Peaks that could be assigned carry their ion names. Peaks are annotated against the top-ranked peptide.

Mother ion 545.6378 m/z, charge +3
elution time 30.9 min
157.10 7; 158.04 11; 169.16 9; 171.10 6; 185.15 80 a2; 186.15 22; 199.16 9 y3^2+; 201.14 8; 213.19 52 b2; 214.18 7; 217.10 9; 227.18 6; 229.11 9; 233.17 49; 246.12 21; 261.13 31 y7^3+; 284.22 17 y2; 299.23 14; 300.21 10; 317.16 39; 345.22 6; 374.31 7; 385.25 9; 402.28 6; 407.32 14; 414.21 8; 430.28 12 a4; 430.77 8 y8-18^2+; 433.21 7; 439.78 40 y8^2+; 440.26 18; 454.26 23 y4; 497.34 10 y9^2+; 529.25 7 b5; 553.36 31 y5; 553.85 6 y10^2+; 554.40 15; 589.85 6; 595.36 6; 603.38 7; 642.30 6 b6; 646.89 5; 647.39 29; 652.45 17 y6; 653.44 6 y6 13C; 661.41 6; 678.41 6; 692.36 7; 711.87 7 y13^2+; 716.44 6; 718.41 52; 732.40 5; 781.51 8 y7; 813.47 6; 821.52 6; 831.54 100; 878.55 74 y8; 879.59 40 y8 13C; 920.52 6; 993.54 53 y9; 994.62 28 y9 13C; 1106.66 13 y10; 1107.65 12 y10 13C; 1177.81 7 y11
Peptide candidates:
#1 VLMNAIDPEVVGLHK (99%)
PTMs: none
Calculated mass: 1633.8862 Da
Precursor error: +3.3 ppm
Share of listed intensity explained: 51%
Backbone bonds with an ion: 11 of 14
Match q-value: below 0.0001
Protein: Anthranilate phosphoribosyltransferase (trpD, A9A298)
Protein's organism: Nitrosopumilus maritimus
Neutral mass: 1633.892 Da
Stretches of unproven order: V1-L2, M3-N4, H14-K15

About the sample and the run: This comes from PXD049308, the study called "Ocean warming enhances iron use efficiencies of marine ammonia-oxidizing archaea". Derived from Nitrosopumilus maritimus SCM1. Enzyme: trypsin. Instrument = Orbitrap Fusion. The fragment scans are low resolution (about ±0.5 m/z).